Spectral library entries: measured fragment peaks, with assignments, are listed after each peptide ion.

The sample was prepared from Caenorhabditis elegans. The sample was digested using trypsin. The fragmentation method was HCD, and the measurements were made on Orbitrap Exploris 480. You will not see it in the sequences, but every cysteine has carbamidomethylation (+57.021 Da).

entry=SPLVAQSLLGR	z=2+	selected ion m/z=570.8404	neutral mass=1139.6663
peak_mz | Intensity | label
---: | ---: | ---:
1029.486 | 16 | 
956.584 | 27 | y9
936.437 | 13 | 
935.449 | 16 | 
916.404 | 11 | 
843.501 | 56 | y8
829.514 | 22 | 
827.357 | 12 | 
811.335 | 8 | 
744.432 | 100 | y7
728.464 | 7 | 
673.393 | 16 | y6
629.401 | 10 | 
615.380 | 17 | 
545.337 | 17 | y5
535.288 | 12 | 
527.324 | 16 | y10++
502.295 | 13 | 
470.277 | 8 | y9-NH3++
429.219 | 7 | 
414.237 | 6 | 
399.057 | 8 | 
397.240 | 14 | b4
388.251 | 9 | 
298.175 | 41 | b3
280.166 | 7 | b3-H2O
275.172 | 8 | 
232.137 | 7 | y2
228.134 | 8 | 
215.136 | 8 | 
211.143 | 16 | PL internal
205.095 | 8 | 
201.086 | 8 | 
199.181 | 9 | 
185.163 | 10 | 
185.126 | 13 | 
185.092 | 27 | b2
183.077 | 10 | 
177.101 | 52 | 
175.119 | 7 | y1
157.133 | 13 | 
157.096 | 30 | a2
147.111 | 7 | 
130.085 | 7 | 
129.102 | 21 | 
120.659 | 6 | 
120.080 | 40 | 
Confidence in the match: 99%

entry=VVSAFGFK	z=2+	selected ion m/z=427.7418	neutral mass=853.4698
peak_mz | Intensity | label
---: | ---: | ---:
791.762 | 2 | 
755.406 | 24 | y7
738.399 | 4 | 
737.398 | 3 | y7-H2O
727.439 | 3 | 
726.427 | 12 | 
725.428 | 3 | 
656.337 | 100 | y6
638.330 | 3 | y6-H2O
569.304 | 8 | y5
510.233 | 4 | 
498.267 | 17 | y4
482.238 | 7 | 
391.608 | 2 | 
363.165 | 9 | SAFG internal
351.202 | 15 | y3
345.155 | 4 | 
294.179 | 11 | y2
276.170 | 2 | y2-H2O
261.122 | 3 | 
246.126 | 3 | 
240.033 | 2 | 
211.143 | 4 | 
209.030 | 2 | 
199.143 | 28 | b2
175.117 | 2 | 
171.148 | 100 | a2
160.208 | 2 | 
147.113 | 13 | y1
131.115 | 2 | 
130.086 | 5 | y1-NH3
129.102 | 8 | y1-H2O
129.064 | 2 | 
120.080 | 12 | immonium F
Confidence in the match: 99%

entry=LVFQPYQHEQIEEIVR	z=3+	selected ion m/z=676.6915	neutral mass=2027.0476
peak_mz | Intensity | label
---: | ---: | ---:
1540.786 | 11 | y12
1443.735 | 2 | y11
1280.648 | 5 | y10
1263.652 | 3 | y10-NH3
1152.591 | 16 | y9
1058.463 | 3 | 
1015.541 | 13 | y8
958.474 | 3 | 
957.989 | 3 | y15++
944.394 | 2 | 
908.945 | 15 | 
908.455 | 20 | y14++
900.439 | 3 | 
890.929 | 5 | 
886.492 | 10 | y7
884.890 | 3 | 
884.406 | 5 | 
852.395 | 5 | 
826.406 | 32 | y13-NH3++
825.914 | 13 | y13-H2O++
783.336 | 3 | PYQHEQ internal
770.887 | 100 | y12++
762.379 | 8 | y12-NH3++
761.883 | 3 | y12-H2O++
758.434 | 5 | y6
722.363 | 7 | y11++
667.824 | 3 | 
655.284 | 4 | PYQHE internal
654.315 | 3 | 
645.350 | 7 | y5
640.827 | 5 | y10++
632.814 | 4 | 
632.322 | 10 | y10-NH3++
631.818 | 4 | y10-H2O++
616.341 | 4 | 
576.797 | 8 | y9++
550.945 | 2 | 
526.240 | 4 | PYQH internal
516.311 | 5 | y4
478.270 | 4 | 
443.269 | 2 | 
389.177 | 10 | QPY internal
387.270 | 4 | y3
377.257 | 3 | 
360.226 | 4 | b3
347.227 | 3 | 
330.184 | 6 | 
315.208 | 2 | 
285.162 | 3 | 
276.133 | 23 | FQ internal
261.157 | 3 | 
261.122 | 3 | PY internal
259.107 | 6 | 
234.143 | 3 | 
233.164 | 5 | 
233.128 | 5 | PY-CO internal
219.148 | 4 | 
213.159 | 27 | b2
185.164 | 63 | a2
175.118 | 10 | y1
165.101 | 23 | 
136.075 | 4 | immonium Y
129.102 | 3 | 
120.080 | 51 | immonium F
Confidence in the match: 99%